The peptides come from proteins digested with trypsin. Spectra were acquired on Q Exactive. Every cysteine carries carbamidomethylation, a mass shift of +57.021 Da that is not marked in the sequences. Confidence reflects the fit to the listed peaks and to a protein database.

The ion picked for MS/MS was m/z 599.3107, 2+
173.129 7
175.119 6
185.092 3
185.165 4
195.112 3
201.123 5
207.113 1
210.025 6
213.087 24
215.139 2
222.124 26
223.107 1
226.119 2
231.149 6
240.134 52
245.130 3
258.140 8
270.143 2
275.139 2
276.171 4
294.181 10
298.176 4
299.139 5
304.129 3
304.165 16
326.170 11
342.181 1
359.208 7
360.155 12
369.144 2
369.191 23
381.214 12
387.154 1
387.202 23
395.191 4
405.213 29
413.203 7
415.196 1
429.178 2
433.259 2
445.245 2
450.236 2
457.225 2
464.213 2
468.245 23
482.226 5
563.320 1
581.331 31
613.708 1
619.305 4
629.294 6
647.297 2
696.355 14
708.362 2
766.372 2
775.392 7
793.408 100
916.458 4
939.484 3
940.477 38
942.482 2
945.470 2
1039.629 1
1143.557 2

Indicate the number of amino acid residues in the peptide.
Length: 10 residues.

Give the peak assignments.
y2 +FK at 294.181 | y3 +S at 381.214 | y4 +S at 468.245 | y5 +I at 581.331 | y6 +D at 696.355 | y7 +P at 793.408 | y8 +F at 940.477 | b3 +EKF at 405.213 | y2-18 at 276.171 | y4-18 at 450.236 | y5-18 at 563.320 | y7-18 at 775.392 | b2-18 at 240.134 | b3-18 at 387.202 | int(IS-28) at 173.129 | int(PD-28) at 185.092 | int(IS) at 201.123 | int(PD) at 213.087 | int(FP) at 245.130 | int(PDI) at 326.170 | int(FPD) at 360.155 | int(PDIS) at 413.203

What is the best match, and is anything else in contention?
EKFPDISSFK
Confidence: firm

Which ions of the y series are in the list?
y2, y3, y4, y5, y6, y7 and y8.